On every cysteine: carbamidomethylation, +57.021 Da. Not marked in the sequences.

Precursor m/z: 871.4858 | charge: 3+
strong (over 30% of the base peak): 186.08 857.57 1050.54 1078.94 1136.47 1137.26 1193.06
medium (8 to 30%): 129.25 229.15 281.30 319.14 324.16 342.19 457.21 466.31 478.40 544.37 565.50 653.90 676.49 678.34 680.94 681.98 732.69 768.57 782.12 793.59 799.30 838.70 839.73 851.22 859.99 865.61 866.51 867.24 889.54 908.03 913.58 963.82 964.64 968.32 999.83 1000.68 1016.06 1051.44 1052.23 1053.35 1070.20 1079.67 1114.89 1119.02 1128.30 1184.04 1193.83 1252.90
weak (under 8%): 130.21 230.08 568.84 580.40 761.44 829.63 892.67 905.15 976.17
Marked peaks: 229.15: b2; 319.14: y3; 324.16: b3-H2O; 342.19: b3; 457.21: b4; 466.31: y4; 478.40: b9++; 678.34: y6; 680.94: y13++; 732.69: b14++; 782.12: b15++; 793.59: y7; 799.30: b8 or b23+++; 829.63: y16++; 865.61: precursor-H2O+++; 892.67: y8; 968.32: b19++; 999.83: y19++; 1050.54: y10; 1051.44: y10 isotope; 1078.94: y21++; 1136.47: y22++; 1193.06: y23++
Peptide: (carb)-GKLDGTAIRVPTPNVSAVDLVFTAK - possible; else GK(carb)LDGTAIRVPTPNVSAVDLVFTAK - unlikely
Precursor neutral mass: 2611.436 Da

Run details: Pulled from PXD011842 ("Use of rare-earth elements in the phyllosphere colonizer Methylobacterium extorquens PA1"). The sample was taken from Methylorubrum extorquens PA1. Experimental condition: strain: PA1; material: bacterial cells. The digestion used trypsin. MS instrument: Orbitrap Fusion | fragmentation: HCD. Fragments were measured at unit resolution, so match them within 0.5 m/z.